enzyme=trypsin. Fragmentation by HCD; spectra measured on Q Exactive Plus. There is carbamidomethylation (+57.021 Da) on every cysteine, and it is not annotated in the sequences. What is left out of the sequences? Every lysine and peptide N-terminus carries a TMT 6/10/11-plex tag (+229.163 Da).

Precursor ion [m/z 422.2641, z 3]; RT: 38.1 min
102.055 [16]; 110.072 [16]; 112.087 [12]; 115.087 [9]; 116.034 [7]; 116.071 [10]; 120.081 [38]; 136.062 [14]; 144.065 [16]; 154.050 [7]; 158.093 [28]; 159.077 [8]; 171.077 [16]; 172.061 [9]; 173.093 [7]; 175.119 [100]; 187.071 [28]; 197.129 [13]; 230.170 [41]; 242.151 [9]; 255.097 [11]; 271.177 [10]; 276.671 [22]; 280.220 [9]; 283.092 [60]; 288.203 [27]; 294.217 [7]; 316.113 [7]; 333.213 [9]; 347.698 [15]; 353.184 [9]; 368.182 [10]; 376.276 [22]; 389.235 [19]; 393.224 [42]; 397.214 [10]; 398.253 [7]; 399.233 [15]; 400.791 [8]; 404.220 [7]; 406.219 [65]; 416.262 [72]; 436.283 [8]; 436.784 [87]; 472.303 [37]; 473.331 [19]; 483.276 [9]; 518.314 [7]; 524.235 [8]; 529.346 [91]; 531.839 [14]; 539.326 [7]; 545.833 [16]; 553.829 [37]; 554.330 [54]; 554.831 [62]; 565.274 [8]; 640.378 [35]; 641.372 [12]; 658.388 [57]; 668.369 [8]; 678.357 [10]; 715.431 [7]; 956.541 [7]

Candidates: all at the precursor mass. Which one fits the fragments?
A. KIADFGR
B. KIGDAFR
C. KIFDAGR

KIGDAFR, labeled B.

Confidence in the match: good
Explained peaks: 112.087 Imm-R-NH3, 120.081 Imm-F, 158.093 y1-NH3, 175.119 y1, 230.170 intact tag, 294.217 b1^2, 393.224 y3, 416.262 prec-H2O^3, 436.784 b4^2, 472.303 b5^2, 545.833 b6^2, 565.274 y5, 678.357 y6